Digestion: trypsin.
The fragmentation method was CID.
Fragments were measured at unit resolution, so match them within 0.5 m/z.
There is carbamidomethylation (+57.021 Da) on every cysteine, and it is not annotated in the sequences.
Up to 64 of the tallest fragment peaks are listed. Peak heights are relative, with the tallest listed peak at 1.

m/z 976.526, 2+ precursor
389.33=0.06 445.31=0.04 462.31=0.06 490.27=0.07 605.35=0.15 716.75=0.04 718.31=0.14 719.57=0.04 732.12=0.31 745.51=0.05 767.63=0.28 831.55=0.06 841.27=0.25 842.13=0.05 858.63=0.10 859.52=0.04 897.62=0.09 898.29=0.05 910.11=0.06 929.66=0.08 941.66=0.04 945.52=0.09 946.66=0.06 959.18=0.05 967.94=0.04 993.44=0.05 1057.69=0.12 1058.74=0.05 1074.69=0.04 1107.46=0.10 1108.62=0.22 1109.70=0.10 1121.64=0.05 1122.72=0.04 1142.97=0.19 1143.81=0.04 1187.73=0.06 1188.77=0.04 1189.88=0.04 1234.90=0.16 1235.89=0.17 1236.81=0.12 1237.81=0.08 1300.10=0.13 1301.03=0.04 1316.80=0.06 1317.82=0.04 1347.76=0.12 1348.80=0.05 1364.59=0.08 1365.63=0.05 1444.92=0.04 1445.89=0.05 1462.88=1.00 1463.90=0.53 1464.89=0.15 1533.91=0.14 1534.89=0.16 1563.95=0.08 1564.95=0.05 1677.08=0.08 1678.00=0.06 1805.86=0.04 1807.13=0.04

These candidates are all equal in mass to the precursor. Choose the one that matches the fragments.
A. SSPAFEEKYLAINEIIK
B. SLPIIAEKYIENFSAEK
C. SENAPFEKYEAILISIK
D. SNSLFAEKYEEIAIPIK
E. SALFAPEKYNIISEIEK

Answer E: SALFAPEKYNIISEIEK.

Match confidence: almost certain
What each peak is:
y12	1462.88
y12 M+1	1463.90
y12++	732.12
y13++	767.63
y14++	841.27
y9	1108.62
b11	1234.90
y13 M+1	1534.89
y5	605.35
y6	718.31
y13	1533.91
b12	1347.76
y9 M+1	1109.70
y8	945.52
y15++	897.62
b15	1677.08
b14	1563.95
b5	490.27
y7	831.55
b15 M+1	1678.00
a5	462.31
y8 M+1	946.66
y3	389.33
y12-NH3	1445.89
b10	1121.64
b14 M+1	1564.95
b16	1805.86
b10 M+1	1122.72
y12-H2O	1444.92